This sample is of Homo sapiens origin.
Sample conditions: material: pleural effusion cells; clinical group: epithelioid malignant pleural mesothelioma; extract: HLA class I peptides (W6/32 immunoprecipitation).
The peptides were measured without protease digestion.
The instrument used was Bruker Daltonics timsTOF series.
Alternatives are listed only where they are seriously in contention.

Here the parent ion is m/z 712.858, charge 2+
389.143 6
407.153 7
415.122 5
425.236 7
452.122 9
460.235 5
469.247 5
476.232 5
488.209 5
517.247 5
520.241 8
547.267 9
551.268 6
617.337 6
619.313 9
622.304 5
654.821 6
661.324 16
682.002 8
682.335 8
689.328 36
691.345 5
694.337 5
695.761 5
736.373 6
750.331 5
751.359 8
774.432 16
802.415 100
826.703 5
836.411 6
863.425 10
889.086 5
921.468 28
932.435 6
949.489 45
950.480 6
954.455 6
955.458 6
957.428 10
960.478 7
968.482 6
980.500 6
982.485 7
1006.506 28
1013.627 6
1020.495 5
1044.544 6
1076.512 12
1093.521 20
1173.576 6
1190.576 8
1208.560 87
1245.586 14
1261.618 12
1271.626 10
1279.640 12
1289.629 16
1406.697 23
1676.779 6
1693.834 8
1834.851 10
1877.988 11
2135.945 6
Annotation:
802.415  b_8
1208.560  b_12
949.489  b_9
689.328  b_7
1006.506  b_10
1093.521  b_11
1289.629  b_13-H2O
1076.512  b_11-NH3
547.267  b_11^2+
1190.576  b_12-H2O
407.153  int. FGSD
736.373  y_7
950.480  b_9 isotope
932.435  b_9-NH3
469.247  b_5
476.232  y_5
Putative IDs: {"SPRGAGYLFGSDVV": "secure, 99%"}
Formula: C64H97N17O20
Monoisotopic mass: 1423.7096 Da
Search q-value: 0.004
Species: Homo sapiens
Measured neutral mass: 1423.701 Da